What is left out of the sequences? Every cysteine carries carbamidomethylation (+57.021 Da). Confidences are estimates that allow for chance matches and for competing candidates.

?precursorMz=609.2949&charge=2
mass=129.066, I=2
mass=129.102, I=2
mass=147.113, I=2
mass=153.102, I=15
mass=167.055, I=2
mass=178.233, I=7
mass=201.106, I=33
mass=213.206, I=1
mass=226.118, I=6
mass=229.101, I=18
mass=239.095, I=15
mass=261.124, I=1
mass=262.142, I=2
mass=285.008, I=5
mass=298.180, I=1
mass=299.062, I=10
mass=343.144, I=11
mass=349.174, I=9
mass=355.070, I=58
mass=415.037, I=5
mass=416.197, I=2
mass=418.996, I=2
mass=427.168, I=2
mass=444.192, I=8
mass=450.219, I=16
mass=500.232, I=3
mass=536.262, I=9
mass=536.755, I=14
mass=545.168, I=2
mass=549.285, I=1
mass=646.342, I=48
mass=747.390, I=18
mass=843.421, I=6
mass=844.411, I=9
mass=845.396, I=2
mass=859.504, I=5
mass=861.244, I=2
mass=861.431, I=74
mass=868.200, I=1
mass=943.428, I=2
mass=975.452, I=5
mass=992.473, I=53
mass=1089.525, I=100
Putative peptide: GAPMNTPVTSDK (99%)
Elemental formula: C50H84N14O19S; Monoisotopic mass: 1216.5758 Da; Intensity explained: 76%; Backbone bonds with an ion: 10 of 11; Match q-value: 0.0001; Precursor neutral mass: 1216.575 Da
What each peak is: y1+ = 147.113, y2+ = 262.142, y3+ = 349.174, y4+ = 450.219, y5+ = 549.285, y6+ = 646.342, y7+ = 747.390, y8+ = 861.431, y9+ = 992.473, y10+ = 1089.525, b2+ = 129.066, b3+ = 226.118, y1-H2O+ = 129.102, y8-H2O+ = 843.421, y8-NH3+ = 844.411, y9-NH3+ = 975.452, y10-H2O++ = 536.262, y10-NH3++ = 536.755, PM-CO internal = 201.106, PM internal = 229.101, PMN internal = 343.144, PMNT internal = 444.192, PVTSD internal = 500.232

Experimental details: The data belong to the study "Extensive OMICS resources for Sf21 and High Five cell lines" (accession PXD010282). The study's record names Spodoptera frugiperda and Trichoplusia ni. Sample conditions: strain: High Five; material: cells; extract: tryptic peptides, high pH reversed-phase prefractionated; method: MaxQuant Andromeda peak list, HCD FTMS. Digestion of the proteins employed trypsin. These are deconvoluted peaks, so an ion of higher charge, the precursor included, can appear at its 1+ m/z.